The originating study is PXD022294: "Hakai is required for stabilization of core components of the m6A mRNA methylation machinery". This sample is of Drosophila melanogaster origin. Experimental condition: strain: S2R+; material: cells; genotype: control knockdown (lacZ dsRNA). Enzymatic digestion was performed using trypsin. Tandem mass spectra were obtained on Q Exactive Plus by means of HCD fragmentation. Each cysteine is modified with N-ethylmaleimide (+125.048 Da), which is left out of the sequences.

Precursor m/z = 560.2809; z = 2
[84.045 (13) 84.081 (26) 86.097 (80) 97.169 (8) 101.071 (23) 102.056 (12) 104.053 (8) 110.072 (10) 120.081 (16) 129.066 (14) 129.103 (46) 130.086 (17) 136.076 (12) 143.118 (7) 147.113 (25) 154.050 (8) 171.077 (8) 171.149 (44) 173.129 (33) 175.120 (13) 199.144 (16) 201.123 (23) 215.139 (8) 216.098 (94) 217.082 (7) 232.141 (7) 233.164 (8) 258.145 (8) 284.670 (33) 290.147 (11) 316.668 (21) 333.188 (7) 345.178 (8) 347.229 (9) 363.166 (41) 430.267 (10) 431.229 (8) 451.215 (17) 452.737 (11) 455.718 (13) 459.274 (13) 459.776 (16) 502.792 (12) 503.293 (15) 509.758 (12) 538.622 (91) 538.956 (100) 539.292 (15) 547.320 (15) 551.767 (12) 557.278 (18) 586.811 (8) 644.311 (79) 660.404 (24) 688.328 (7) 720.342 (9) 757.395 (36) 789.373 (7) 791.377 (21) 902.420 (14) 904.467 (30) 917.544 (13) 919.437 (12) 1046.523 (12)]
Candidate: TNFISSHTGR
Certainty: 0.99
Modified residues: none
Chemical formula: C47H74N16O16
Precursor error: +0.3 ppm
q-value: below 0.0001
Species: Drosophila melanogaster
Observed mass: 1118.547 Da
What each peak is:
- L/I immonium, 86.097
- H immonium, 110.072
- F immonium, 120.081
- y1+, 175.120
- b2+, 216.098
- y2+, 232.141
- y3+, 333.188
- b3+, 363.166
- y8++, 452.737
- y9++, 509.758
- precursor-NH3++, 551.767
- y5+, 557.278
- y6+, 644.311
- y7+, 757.395
- y8+, 904.467
Likely co-fragmented peptide: LSSGIITGNKK (2+), giving y1+ 147.113, b2+ 201.123, b4+ 345.178, y5+ 547.320, y6+ 660.404, y9+ 917.544